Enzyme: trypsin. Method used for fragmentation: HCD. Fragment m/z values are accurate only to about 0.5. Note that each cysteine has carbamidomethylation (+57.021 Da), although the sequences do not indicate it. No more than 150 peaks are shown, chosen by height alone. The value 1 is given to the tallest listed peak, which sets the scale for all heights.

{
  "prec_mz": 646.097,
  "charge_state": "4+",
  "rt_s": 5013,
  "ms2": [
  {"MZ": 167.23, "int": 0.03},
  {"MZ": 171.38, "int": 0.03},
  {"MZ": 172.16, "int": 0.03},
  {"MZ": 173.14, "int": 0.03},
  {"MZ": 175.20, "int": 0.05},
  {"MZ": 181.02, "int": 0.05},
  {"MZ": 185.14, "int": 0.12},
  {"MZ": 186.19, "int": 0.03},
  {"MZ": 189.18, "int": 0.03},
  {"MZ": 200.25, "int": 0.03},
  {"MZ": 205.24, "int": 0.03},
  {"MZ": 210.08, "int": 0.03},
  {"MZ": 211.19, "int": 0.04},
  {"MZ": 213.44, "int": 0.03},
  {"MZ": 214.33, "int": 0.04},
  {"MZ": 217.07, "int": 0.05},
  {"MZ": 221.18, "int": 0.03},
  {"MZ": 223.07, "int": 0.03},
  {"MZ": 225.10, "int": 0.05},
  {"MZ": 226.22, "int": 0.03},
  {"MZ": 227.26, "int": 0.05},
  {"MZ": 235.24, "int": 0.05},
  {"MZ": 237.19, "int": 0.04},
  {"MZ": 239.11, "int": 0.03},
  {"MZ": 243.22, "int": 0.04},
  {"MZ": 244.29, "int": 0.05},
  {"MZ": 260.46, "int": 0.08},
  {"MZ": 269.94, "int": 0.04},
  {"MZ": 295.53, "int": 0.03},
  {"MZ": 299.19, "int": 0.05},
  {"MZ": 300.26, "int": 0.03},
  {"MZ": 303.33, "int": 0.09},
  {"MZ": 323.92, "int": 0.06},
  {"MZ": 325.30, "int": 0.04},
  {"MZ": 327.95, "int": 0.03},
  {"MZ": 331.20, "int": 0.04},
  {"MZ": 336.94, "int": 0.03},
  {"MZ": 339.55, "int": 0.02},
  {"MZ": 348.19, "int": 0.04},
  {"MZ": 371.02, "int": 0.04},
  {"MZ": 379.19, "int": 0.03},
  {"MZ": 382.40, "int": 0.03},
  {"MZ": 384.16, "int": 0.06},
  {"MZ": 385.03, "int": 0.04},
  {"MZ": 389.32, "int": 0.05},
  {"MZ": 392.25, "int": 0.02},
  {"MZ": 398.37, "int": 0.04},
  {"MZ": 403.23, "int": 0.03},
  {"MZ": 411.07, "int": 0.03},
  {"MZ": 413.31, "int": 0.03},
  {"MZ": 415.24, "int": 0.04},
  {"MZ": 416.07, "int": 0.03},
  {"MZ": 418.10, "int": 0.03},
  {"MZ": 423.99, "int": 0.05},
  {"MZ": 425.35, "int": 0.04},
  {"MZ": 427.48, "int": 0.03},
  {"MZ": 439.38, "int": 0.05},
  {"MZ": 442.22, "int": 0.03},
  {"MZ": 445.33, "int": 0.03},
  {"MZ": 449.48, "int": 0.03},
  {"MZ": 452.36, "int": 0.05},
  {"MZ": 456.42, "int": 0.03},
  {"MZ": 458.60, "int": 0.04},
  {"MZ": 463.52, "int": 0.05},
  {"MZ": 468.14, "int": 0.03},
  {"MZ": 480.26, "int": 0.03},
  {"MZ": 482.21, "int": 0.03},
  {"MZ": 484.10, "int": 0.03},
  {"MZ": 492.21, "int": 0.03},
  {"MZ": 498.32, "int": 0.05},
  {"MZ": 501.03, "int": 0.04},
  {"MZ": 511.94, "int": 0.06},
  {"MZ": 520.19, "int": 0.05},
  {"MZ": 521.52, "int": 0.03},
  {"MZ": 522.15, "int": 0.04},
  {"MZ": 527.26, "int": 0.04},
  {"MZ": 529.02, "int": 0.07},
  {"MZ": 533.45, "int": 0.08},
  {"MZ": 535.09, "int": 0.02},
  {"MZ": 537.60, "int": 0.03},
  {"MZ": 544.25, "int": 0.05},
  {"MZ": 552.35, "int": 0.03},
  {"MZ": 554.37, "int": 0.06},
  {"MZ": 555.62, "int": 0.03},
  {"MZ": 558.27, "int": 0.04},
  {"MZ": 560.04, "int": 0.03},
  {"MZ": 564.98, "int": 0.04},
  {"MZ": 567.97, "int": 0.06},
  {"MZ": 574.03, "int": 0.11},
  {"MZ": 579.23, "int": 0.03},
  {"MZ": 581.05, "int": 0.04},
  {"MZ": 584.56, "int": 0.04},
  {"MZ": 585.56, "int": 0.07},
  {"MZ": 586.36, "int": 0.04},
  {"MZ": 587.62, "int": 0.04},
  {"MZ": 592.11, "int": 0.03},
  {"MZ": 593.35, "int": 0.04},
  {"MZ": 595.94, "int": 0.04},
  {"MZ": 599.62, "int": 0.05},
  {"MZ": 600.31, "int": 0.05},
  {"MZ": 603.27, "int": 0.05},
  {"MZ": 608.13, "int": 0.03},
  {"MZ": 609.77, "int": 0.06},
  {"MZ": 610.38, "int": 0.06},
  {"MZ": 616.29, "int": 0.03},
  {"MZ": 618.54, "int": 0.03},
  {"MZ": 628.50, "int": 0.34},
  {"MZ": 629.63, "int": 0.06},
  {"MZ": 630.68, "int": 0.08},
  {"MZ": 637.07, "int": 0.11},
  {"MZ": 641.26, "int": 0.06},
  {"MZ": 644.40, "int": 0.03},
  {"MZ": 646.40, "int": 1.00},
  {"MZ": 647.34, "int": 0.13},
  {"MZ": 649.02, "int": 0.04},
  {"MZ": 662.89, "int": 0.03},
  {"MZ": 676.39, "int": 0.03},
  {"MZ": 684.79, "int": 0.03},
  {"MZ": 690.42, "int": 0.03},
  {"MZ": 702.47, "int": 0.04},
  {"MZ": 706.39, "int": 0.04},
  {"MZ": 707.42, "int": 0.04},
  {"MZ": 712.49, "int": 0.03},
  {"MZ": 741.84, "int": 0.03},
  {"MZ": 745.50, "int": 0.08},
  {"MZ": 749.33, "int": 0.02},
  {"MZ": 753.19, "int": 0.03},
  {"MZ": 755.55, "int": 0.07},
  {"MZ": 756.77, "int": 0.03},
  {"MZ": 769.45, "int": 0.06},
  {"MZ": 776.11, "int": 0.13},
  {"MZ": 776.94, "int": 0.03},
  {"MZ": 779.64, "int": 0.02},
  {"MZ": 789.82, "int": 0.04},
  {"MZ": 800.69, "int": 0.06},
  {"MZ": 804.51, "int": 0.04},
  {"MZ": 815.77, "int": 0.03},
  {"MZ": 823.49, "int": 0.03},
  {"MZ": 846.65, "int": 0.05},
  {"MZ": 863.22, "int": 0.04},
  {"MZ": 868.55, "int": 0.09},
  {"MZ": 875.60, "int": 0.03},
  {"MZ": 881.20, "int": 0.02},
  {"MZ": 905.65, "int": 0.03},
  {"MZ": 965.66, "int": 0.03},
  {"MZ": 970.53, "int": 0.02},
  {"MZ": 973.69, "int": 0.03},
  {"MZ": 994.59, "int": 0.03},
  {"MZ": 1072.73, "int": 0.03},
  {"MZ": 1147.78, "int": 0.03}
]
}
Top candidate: KLENLPQIM[Oxidation]SHLESVTVLDDKR
Certainty: very strong
Next best: none found
Chemical formula: C111H189N31O37S | Protein: Coenzyme Q-binding protein COQ10 START domain-containing protein (DR_2377, Q9RRV8) | Organism: Deinococcus radiodurans | Observed mass: 2580.359 Da
Peak annotations: {"175.20": "y1", "303.33": "y2", "533.45": "y4", "745.50": "y6", "846.65": "y7", "868.55": "b15++"}